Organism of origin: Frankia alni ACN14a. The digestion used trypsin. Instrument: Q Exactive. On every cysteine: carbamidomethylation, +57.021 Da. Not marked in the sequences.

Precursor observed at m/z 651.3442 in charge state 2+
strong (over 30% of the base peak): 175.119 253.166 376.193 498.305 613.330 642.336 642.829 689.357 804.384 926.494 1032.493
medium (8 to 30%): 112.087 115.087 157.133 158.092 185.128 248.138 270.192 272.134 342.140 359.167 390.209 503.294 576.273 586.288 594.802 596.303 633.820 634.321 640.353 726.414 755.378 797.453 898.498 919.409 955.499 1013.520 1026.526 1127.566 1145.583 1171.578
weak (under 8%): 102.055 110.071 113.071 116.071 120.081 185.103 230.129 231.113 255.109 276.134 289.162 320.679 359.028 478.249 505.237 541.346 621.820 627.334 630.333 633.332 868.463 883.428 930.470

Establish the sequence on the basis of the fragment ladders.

Precursor record: m/z 651.3442 | charge 2+ | neutral mass 1300.674 Da.

We read the y series from the C-terminus, starting from water plus a proton (19.018):
y1 175.119: +156.101 = R
y2 289.162: +114.043 = N
y3 376.193: +87.031 = S
y4 505.237: +129.044 = E
y5 576.273: +71.036 = A
y6 689.357: +113.084 = L/I
y7 804.384: +115.027 = D
y8 919.409: +115.025 = D
y9 1032.493: +113.084 = L/I
What is left from the last y ion to MH+: 269.19 = possibly L/I + R (order not shown)

b fragments, read from the N-terminus, starting with one proton (1.007):
b2 270.192: +269.185 = possibly L/I + R (order not shown)
b4 498.305: +228.113 = possibly D + L/I, or E + V, or M + P (order not shown)
b5 613.330: +115.025 = D
b6 726.414: +113.084 = L/I
b7 797.453: +71.039 = A
b8 926.494: +129.041 = E
b9 1013.520: +87.026 = S
b10 1127.566: +114.046 = N
Step from the last b ion to MH+ less water: 156.10 = R

From these steps alone: <gap 269.185>LDDLAESNR. L = Leu or Ile.

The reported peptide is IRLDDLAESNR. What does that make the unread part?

- IR: calculated 269.185, observed 269.185
Peptide mass: 1300.674 Da (calculated).

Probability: 0.99
Identified fragments: 102.06: immonium E, 112.09: immonium R-NH3, 157.13: internal LA-CO, 158.09: y_1-NH3, 175.12: y_1, 185.13: internal LA, 253.17: b_2-NH3, 270.19: b_2, 272.13: y_2-NH3, 289.16: y_2, 359.17: y_3-NH3, 376.19: y_3, 498.31: b_4, 505.24: y_4, 576.27: y_5, 586.29: y_10-NH3++, 594.80: y_10++, 596.30: b_5-NH3, 613.33: b_5, 642.34: prec-H2O++, 642.83: prec-NH3++, 689.36: y_6, 726.41: b_6, 797.45: b_7, 804.38: y_7, 898.50: a_8, 919.41: y_8, 926.49: b_8, 1013.52: b_9, 1032.49: y_9, 1127.57: b_10, 1171.58: y_10-NH3